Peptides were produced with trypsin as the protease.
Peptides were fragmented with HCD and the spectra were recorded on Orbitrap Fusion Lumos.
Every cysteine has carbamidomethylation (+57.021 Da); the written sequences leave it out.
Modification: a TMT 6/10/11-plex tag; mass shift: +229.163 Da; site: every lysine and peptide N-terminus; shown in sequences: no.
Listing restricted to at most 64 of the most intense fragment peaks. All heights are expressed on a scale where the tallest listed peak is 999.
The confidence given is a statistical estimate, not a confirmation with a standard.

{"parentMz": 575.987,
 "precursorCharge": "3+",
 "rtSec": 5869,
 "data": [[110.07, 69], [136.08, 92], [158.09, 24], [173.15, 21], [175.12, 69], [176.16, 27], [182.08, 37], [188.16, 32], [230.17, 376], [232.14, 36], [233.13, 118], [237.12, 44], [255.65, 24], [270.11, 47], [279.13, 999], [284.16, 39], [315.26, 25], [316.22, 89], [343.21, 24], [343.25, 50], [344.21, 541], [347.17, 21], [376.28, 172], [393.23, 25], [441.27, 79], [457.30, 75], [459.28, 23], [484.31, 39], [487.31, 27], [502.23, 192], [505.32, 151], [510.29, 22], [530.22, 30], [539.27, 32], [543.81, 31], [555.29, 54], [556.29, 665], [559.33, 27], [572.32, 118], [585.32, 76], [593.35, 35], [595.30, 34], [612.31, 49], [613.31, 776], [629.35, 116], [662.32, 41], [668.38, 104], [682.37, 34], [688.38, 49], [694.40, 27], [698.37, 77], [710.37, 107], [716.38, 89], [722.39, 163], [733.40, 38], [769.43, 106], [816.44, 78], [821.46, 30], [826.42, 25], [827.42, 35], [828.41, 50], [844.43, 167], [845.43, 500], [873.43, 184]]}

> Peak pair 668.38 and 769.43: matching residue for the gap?
The difference is 101.05, which corresponds to threonine (T), residue mass 101.05.

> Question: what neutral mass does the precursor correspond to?
1724.939 Da; that is (m/z − 1.00728) times 3.

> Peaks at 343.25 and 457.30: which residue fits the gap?
The gap equals 114.05 and corresponds to asparagine (N), which has a residue mass of 114.04.

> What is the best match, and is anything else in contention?
LNDGSQITYEK (confidence 0.99)

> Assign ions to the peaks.
136.08,immonium Y
230.17,whole tag
315.26,a1+
343.25,b1+
376.28,y1+
457.30,b2+
487.31,y2-H2O+
505.32,y2+
572.32,b3+
629.35,b4+
668.38,y3+
688.38,a5+
698.37,b5-H2O+
716.38,b5+
769.43,y4+
816.44,a6+
826.42,b6-H2O+
844.43,b6+

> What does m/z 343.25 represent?
Identity of m/z 343.25: b1+ - the first residue (L), charge 1+.

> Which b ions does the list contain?
b1, b2, b3, b4, b5 and b6.